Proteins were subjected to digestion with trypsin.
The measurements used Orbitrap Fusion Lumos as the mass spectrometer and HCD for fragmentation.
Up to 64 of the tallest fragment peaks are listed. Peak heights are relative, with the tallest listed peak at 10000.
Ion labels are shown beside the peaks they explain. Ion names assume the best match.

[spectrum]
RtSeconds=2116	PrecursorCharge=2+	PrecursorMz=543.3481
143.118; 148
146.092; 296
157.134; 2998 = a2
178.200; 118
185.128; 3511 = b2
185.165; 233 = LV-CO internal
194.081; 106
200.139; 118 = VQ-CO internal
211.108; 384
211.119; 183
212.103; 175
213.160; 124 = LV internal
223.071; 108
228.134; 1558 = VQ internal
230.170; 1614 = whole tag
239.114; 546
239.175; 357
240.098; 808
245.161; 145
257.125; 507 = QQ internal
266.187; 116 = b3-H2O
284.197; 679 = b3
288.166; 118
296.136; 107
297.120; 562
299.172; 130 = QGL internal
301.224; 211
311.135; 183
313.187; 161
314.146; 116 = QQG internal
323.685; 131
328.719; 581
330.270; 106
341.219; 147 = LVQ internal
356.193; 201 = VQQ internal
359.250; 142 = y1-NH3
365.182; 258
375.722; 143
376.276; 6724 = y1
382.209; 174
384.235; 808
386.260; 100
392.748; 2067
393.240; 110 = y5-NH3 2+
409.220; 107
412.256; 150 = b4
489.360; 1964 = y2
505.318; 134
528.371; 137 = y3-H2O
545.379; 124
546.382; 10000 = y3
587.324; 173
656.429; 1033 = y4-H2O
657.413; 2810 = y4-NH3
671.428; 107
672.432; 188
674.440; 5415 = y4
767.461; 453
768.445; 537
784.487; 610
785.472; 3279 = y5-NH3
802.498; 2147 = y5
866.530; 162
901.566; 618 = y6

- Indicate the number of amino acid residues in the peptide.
  It has 8 residues.

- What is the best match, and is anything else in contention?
  ALVQQGLK[TMT6plex] 0.99